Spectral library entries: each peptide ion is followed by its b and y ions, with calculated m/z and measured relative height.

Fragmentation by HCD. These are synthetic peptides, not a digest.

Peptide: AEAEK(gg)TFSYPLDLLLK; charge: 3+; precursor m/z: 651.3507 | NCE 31
147.113 4 y1
201.087 33 b2
260.197 5 y2
272.124 5 b3
373.281 4 y3
401.167 3 b4
406.268 58 y7++
486.365 6 y4
487.800 6 y8++
489.730 1 b8++
601.392 10 y5
643.305 4 b5
714.476 12 y6
744.352 4 b6
776.443 5 y12++
811.529 100 y7
876.483 8 y14++
891.421 3 b7
974.592 10 y8
978.453 11 b8
1061.624 14 y9
1141.516 4 b9
1208.693 4 y10
1309.740 4 y11

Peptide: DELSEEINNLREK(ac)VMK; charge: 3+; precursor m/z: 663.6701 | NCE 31
147.113 11 y1
245.077 66 b2
278.153 10 y2
358.161 8 b3
377.222 3 y3
445.193 2 b4
547.327 2 y4
587.324 8 y9++
643.866 16 y10++
708.387 25 y11++
772.909 30 y12++
816.425 100 y13++
832.471 2 y6
872.967 48 y14++
1173.641 5 y9
1286.725 2 y10

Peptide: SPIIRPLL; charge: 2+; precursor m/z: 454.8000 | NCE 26
132.102 23 y1
185.092 29 b2
245.186 4 y2
284.184 2 b5++
298.176 16 b3
332.711 2 b6++
342.239 11 y3
362.758 6 y6++
389.253 4 b7++
411.284 88 y7++
498.340 44 y4
567.361 6 b5
611.424 100 y5
724.508 84 y6
777.498 2 b7
821.561 6 y7

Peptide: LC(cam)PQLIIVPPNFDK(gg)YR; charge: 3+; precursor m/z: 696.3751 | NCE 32
175.119 3 y1
274.122 13 b2
338.182 2 y2
499.233 6 b4
527.259 17 y7++
575.786 100 y8++
580.320 7 y3
612.317 14 b5
695.347 5 y4
725.401 20 b6
838.486 8 b7
842.416 6 y5
937.554 2 b8
956.458 7 y6
1053.511 25 y7
1150.564 59 y8
1249.632 8 y9
1362.716 5 y10
1475.801 2 y11
1588.885 1 y12

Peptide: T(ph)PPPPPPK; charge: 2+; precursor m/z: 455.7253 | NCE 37
147.113 9 y1
244.166 30 y2
268.166 11 y5++
316.692 14 y6++
341.218 73 y3
365.218 11 y7++
438.271 100 y4
535.324 69 y5
632.377 52 y6

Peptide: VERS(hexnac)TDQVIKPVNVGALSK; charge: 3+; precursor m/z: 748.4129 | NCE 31
147.113 9 y1
234.145 18 y2
347.229 6 y3
418.266 5 y4
442.764 13 y9++
475.287 9 y5
506.811 13 y10++
563.353 2 y11++
574.356 5 y6
676.917 10 y13++
688.399 9 y7
728.886 4 b11++
787.467 5 y8
884.520 100 y9
891.405 17 b6
949.005 2 b16++
1012.615 25 y10
1019.464 13 b7
1118.532 21 b8
1125.699 7 y11
1231.616 28 b9
1359.711 6 b10

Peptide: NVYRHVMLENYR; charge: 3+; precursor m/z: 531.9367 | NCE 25
175.119 2 y1
214.119 8 b2
335.675 17 b5++
338.182 1 y2
347.680 2 y5++
385.209 38 b6++
413.200 2 y6++
450.729 19 b7++
452.225 8 y3
462.734 3 y7++
507.271 7 b8++
531.263 6 y8++
533.283 3 b4
571.792 5 b9++
581.268 18 y4
609.314 6 y9++
628.814 3 b10++
670.342 30 b5
690.846 100 y10++
694.352 36 y5
740.380 7 y11++
769.410 5 b6
825.392 34 y6
900.451 2 b7
924.461 3 y7

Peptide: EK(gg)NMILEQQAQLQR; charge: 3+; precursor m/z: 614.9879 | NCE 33
175.119 22 y1
303.178 18 y2
308.182 1 y5++
365.681 1 b5++
372.188 9 b2
416.262 29 y3
422.223 2 b6++
436.241 1 y7++
486.231 5 b3
486.745 1 b7++
544.320 39 y4
615.357 100 y5
617.271 13 b4
714.351 2 b11++
730.355 20 b5
743.416 49 y6
843.439 11 b6
871.474 28 y7
972.482 5 b7
1000.517 16 y8
1100.541 1 b8
1113.601 6 y9

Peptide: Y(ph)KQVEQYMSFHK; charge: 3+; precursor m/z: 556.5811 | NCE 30
147.113 45 y1
284.172 37 y2
364.654 19 b5++
372.132 23 b2
406.692 17 y6++
428.684 18 b6++
431.240 22 y3
500.190 30 b3
510.215 12 b7++
518.272 70 y4
599.259 83 b4
649.313 77 y5
728.302 48 b5
812.376 100 y6
856.360 48 b6
940.435 22 y7
1019.423 9 b7